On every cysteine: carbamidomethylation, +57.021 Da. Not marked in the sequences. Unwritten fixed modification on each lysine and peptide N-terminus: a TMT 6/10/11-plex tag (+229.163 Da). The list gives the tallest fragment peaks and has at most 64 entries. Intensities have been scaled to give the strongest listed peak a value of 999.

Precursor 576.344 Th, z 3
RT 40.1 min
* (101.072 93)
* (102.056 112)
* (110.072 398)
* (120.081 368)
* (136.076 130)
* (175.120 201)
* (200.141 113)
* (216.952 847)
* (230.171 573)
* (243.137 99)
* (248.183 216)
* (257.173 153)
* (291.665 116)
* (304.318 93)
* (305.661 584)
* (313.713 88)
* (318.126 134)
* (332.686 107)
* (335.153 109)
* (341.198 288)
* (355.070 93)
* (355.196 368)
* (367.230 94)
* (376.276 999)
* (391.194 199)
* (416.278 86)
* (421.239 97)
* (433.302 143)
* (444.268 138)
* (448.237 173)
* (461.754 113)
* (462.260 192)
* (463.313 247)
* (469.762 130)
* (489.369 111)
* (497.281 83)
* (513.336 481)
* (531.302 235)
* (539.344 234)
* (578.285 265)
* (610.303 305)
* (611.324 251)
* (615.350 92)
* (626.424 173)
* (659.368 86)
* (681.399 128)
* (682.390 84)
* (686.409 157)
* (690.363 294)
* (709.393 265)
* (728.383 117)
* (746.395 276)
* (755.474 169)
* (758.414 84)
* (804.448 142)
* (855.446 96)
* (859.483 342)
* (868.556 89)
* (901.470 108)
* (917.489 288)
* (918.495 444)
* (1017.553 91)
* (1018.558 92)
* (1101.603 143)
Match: RYYFELLHK
Match confidence: 75%
Interpreted peaks:
* (101.072 93) unassigned
* (102.056 112) imm(E)
* (110.072 398) imm(H)
* (120.081 368) imm(F)
* (136.076 130) imm(Y)
* (175.120 201) unassigned
* (200.141 113) unassigned
* (216.952 847) unassigned
* (230.171 573) whole tag
* (243.137 99) unassigned
* (248.183 216) unassigned
* (257.173 153) y2(2+)
* (291.665 116) unassigned
* (304.318 93) unassigned
* (305.661 584) unassigned
* (313.713 88) y3(2+)
* (318.126 134) unassigned
* (332.686 107) unassigned
* (335.153 109) unassigned
* (341.198 288) unassigned
* (355.070 93) unassigned
* (355.196 368) unassigned
* (367.230 94) unassigned
* (376.276 999) y1
* (391.194 199) unassigned
* (416.278 86) unassigned
* (421.239 97) b4-H2O(2+)
* (433.302 143) unassigned
* (444.268 138) unassigned
* (448.237 173) unassigned
* (461.754 113) unassigned
* (462.260 192) unassigned
* (463.313 247) unassigned
* (469.762 130) unassigned
* (489.369 111) unassigned
* (497.281 83) unassigned
* (513.336 481) y2
* (531.302 235) unassigned
* (539.344 234) unassigned
* (578.285 265) unassigned
* (610.303 305) unassigned
* (611.324 251) unassigned
* (615.350 92) unassigned
* (626.424 173) y3
* (659.368 86) unassigned
* (681.399 128) unassigned
* (682.390 84) unassigned
* (686.409 157) unassigned
* (690.363 294) unassigned
* (709.393 265) unassigned
* (728.383 117) unassigned
* (746.395 276) unassigned
* (755.474 169) unassigned
* (758.414 84) unassigned
* (804.448 142) unassigned
* (855.446 96) unassigned
* (859.483 342) b4
* (868.556 89) y5
* (901.470 108) unassigned
* (917.489 288) unassigned
* (918.495 444) unassigned
* (1017.553 91) unassigned
* (1018.558 92) unassigned
* (1101.603 143) b6
Another precursor seems to contribute: HENVVNLIEICR, 3+, precursor 575.65. Ions: y1 = 175.120; y2 = 335.153; y3 = 448.237; y5 = 690.363; b4 = 709.393; y7 = 917.489

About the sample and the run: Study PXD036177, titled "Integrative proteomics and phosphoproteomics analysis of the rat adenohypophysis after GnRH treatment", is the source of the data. Species: Rattus norvegicus. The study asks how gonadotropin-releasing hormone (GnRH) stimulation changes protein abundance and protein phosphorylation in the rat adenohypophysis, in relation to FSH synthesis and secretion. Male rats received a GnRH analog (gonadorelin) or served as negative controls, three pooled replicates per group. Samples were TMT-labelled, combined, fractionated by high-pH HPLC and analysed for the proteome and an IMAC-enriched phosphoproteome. Recorded for this sample: material: adenohypophysis; multiplexed conditions: negative control and GnRH (gonadorelin) treated. Digestion: trypsin. Fragmentation was carried out by HCD, with Q Exactive HF as the instrument.